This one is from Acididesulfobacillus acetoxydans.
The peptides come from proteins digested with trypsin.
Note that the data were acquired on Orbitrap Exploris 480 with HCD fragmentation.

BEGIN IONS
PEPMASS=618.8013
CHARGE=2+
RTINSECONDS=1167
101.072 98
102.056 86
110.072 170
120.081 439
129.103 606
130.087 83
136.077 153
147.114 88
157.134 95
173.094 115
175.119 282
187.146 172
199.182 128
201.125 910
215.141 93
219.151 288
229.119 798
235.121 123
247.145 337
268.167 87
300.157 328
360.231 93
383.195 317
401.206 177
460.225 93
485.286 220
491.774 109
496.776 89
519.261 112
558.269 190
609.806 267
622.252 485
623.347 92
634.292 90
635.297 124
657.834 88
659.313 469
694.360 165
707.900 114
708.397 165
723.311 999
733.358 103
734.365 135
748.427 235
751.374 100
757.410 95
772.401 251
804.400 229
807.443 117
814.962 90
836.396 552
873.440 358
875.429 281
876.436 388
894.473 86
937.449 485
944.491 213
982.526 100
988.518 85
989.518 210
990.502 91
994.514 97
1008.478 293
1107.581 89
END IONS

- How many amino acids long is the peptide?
  Residues: 11.

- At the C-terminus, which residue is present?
  Residue: arginine (R).

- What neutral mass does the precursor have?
  1235.588 Da, the result of (m/z minus 1.00728) times 2.

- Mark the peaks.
  723.31 y6, 201.13 a2, 229.12 b2, 836.40 y7, 937.45 y8, 659.31 y6-CH4SO, 873.44 y8-CH4SO, 300.16 b3, 383.20 b4-H2O, 1008.48 y9, 175.12 y1, 772.40 y7-CH4SO, 558.27 y5-CH4SO, 401.21 b4, 460.23 y8-H2O²⁺, 102.06 Imm-E

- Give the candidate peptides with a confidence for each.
  1. DLATLTGM[+15.9949]ENR	near certain